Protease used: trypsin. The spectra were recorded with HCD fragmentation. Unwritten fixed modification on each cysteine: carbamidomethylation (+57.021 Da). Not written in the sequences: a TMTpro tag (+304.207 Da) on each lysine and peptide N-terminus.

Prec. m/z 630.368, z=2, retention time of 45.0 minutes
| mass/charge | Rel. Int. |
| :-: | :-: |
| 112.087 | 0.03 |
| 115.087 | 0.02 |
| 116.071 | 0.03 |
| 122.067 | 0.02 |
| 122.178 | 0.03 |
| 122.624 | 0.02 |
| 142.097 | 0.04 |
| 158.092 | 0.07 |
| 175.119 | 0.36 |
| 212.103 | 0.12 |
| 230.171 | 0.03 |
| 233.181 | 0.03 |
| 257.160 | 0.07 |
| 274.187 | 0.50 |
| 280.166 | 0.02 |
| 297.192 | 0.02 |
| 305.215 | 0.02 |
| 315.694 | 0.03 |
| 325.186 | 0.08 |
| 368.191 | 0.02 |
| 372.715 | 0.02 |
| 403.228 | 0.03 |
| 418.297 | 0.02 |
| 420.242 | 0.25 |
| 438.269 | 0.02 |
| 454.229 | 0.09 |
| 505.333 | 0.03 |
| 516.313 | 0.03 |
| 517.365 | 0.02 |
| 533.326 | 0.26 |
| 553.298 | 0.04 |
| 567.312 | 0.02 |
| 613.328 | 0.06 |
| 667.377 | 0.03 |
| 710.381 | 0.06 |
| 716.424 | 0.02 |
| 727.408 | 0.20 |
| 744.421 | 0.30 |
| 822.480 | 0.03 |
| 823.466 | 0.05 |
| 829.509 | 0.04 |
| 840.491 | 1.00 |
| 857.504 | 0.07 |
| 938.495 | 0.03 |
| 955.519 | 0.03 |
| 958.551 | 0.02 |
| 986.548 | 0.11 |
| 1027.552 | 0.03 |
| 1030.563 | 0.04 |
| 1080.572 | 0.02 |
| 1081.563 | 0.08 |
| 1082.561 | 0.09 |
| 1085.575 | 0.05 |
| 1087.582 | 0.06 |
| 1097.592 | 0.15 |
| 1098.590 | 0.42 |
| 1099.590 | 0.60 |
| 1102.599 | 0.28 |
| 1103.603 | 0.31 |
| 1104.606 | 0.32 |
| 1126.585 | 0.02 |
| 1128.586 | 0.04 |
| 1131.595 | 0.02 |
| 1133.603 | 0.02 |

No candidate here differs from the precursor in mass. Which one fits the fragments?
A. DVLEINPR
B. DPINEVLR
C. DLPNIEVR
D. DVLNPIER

C
In terms of matched b and y ions, the counts are 3 for A, 5 for B, 11 for C and 3 for D.

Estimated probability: 0.99
Fragment matches:
immonium R-NH3: 112.087
y1-NH3: 158.092
y1: 175.119
internal PN: 212.103
y2-NH3: 257.160
y2: 274.187
cleaved tag: 305.215
internal LPN: 325.186
y3: 403.228
b1: 420.242
internal LPNI: 438.269
internal PNIE: 454.229
a2: 505.333
y4: 516.313
b2: 533.326
internal PNIEV: 553.298
y5-NH3: 613.328
y6-NH3: 710.381
a4: 716.424
y6: 727.408
b4: 744.421
y7-H2O: 822.480
y7-NH3: 823.466
a5: 829.509
y7: 840.491
b5: 857.504
a6: 958.551
b6: 986.548